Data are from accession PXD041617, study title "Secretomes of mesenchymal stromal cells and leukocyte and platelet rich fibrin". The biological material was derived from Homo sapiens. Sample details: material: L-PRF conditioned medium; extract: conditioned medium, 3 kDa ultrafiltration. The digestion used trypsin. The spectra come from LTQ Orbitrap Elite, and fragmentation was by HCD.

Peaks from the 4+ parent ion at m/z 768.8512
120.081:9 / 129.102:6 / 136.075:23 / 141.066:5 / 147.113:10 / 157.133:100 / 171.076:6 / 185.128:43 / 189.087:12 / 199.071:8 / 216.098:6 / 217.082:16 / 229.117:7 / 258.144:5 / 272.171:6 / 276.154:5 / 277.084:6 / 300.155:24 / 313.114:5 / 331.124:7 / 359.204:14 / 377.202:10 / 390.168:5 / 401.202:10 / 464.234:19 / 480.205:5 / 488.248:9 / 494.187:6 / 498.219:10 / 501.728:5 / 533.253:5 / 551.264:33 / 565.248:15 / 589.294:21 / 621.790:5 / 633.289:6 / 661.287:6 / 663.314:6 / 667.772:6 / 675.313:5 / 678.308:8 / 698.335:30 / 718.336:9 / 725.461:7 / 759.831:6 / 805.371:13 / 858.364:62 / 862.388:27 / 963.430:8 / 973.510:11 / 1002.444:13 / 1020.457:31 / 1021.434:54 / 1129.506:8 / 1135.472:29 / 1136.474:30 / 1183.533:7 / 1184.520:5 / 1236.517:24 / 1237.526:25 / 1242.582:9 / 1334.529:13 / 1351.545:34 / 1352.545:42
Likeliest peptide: M(+15.99)ELERPGGNEITR(+0.98)GGSTSYGTGSETESPR - 35% or M(+15.99)ELERPGGNEITRGGSTSYGTGSETESPR picked at isotope +1 - 10%
Fragment annotation, assuming the first:
y2	272.171
y3	359.204
y4	488.248
y5	589.294
y6	718.336
y7	805.371
y8	862.388
y9	963.430
y10	1020.457
y11	1183.533
b2	277.084
b3	390.168
b5	675.313
b10	1129.506
b10++	565.248
b11	1242.582
b11++	621.790
y10-H2O	1002.444
y10-H2O++	501.728
b12-H2O++	663.314
internal-GTG	216.098
Y immonium	136.075